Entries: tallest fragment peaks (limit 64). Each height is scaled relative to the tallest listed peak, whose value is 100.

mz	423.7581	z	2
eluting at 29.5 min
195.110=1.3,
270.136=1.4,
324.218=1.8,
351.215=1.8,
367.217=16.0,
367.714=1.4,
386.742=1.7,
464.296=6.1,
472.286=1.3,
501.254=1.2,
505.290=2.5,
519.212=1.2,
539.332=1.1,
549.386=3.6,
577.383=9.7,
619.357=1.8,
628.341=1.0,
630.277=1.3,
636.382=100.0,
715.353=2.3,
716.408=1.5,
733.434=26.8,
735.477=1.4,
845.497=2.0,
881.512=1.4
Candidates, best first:
- LPPRIPPG: very strong, 99%
Modifications: none
Chemical formula: C40H67N11O9
Calculated monoisotopic mass: 845.5123 Da
Precursor error: -12.6 ppm
Share of listed intensity explained: 88%
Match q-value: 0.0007
Residues whose order the peaks leave open: P6-G8
Annotation:
195.110=1.3 <?>,
270.136=1.4 <?>,
324.218=1.8 <?>,
351.215=1.8 <int PPR>,
367.217=16.0 <y7(2+)>,
367.714=1.4 <?>,
386.742=1.7 <?>,
464.296=6.1 <b4>,
472.286=1.3 <?>,
501.254=1.2 <?>,
505.290=2.5 <?>,
519.212=1.2 <?>,
539.332=1.1 <y5>,
549.386=3.6 <a5>,
577.383=9.7 <b5>,
619.357=1.8 <y6-NH3>,
628.341=1.0 <?>,
630.277=1.3 <?>,
636.382=100.0 <y6>,
715.353=2.3 <?>,
716.408=1.5 <y7-NH3>,
733.434=26.8 <y7>,
735.477=1.4 <?>,
845.497=2.0 <?>,
881.512=1.4 <?>

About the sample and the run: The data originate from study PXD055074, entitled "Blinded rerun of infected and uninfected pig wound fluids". In terms of species, the sample is from Sus scrofa domesticus. Experimental condition: material: wound fluid from dressing; time: 24 hours post infection (day 1); extract: endogenous peptides (30 kDa filtrate). Proteolysis: trypsin. The experiment used timsTOF HT as its mass spectrometer.